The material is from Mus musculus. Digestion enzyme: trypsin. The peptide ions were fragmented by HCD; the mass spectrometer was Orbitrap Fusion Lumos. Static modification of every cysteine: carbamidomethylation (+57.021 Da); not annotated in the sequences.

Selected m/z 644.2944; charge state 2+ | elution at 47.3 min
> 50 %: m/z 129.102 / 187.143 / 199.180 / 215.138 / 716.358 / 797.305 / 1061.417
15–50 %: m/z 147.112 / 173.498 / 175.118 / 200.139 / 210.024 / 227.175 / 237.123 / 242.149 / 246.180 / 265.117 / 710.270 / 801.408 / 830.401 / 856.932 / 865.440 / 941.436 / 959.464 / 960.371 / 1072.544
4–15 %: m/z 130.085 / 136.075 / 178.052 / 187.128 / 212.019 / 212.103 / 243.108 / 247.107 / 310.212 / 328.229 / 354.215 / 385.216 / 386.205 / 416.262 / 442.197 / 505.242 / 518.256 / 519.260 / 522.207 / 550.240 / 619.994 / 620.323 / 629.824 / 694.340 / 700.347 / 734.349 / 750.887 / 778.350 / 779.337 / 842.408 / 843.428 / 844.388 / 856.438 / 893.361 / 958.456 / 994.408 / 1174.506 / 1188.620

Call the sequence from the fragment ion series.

Precursor at m/z 644.2944 and 2+, hence neutral mass 1286.574 Da.

The y series goes from the C-terminus, and its starting value is water plus a proton (19.018):
y1 175.118: +156.100 = R
y? 550.240: +375.122 = a gap (residues unknown)
y? 710.270: +160.030 = C(+57.02)
y? 797.305: +87.035 = S
y? 960.371: +163.066 = Y
y? 1061.417: +101.046 = T
y? 1174.506: +113.089 = L/I
Gap from the last y ion to MH+: 113.08 = L/I

Take a proton (1.007) as the start and read the b series from the N-terminus:
b2 227.175: +226.168 = perhaps L/I + L/I
b3 328.229: +101.054 = T

These singly charged ions give only part of the sequence: LLTYSC{375.122}R. Each L may be isoleucine.

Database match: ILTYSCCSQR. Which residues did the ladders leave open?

C(+57.02)SQ accounts for the 375.122 gap (calc. 375.121).
Peptide mass: 1286.575 Da (calculated).

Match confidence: high
Explained peaks: 175.118 = y1 +R, 550.240 = y4 +CSQ, 710.270 = y5 +C, 797.305 = y6 +S, 960.371 = y7 +Y, 1061.417 = y8 +T, 1174.506 = y9 +L, 227.175 = b2 +IL, 328.229 = b3 +T, 522.207 = y8-H2O++, 310.212 = b3-H2O, 199.180 = a2, 136.075 = imm. Y